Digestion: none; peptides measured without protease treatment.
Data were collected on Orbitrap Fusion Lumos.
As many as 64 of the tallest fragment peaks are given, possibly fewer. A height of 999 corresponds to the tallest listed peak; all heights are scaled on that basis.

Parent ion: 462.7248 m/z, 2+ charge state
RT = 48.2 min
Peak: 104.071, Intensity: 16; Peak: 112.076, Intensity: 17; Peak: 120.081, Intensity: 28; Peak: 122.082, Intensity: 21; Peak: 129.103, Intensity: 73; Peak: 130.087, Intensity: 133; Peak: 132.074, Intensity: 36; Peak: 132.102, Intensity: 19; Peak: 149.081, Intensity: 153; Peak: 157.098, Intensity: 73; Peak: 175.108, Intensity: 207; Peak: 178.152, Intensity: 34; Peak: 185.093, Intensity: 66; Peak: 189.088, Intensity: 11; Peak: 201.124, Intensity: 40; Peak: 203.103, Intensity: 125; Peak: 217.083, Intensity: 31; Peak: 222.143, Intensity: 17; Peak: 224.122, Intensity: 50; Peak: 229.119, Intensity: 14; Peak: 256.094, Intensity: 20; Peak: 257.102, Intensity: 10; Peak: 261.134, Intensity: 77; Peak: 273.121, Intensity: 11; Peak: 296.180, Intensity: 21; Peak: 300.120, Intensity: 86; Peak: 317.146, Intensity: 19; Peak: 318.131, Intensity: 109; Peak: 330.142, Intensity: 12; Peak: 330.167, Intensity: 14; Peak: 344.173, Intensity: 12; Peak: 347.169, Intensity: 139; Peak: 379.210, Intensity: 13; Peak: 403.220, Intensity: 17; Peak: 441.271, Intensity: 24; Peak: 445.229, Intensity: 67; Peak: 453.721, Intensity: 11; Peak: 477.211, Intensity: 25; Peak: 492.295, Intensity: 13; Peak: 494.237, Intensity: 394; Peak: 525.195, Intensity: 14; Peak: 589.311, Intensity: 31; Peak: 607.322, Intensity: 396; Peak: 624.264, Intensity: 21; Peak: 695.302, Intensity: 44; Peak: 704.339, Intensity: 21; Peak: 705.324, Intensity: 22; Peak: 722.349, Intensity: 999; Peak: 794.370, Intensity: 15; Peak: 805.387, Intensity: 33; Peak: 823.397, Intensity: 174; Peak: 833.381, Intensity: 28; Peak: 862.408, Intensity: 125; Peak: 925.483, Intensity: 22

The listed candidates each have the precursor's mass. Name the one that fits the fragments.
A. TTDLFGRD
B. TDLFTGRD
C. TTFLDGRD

TTDLFGRD, choice A.

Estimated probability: 0.99
Annotation: immonium F 120.081, a2 175.108, b2-H2O 185.093, TD-CO internal 189.088, DL-CO internal 201.124, b2 203.103, TD internal 217.083, DL internal 229.119, y2-NH3 273.121, b3-H2O 300.120, b3 318.131, y3-NH3 330.142, TDL internal 330.167, y3 347.169, parent-H2O++ 453.721, y4-NH3 477.211, y4 494.237, y5-H2O 589.311, y5 607.322, y6-H2O 704.339, y6-NH3 705.324, y6 722.349, y7-H2O 805.387, y7 823.397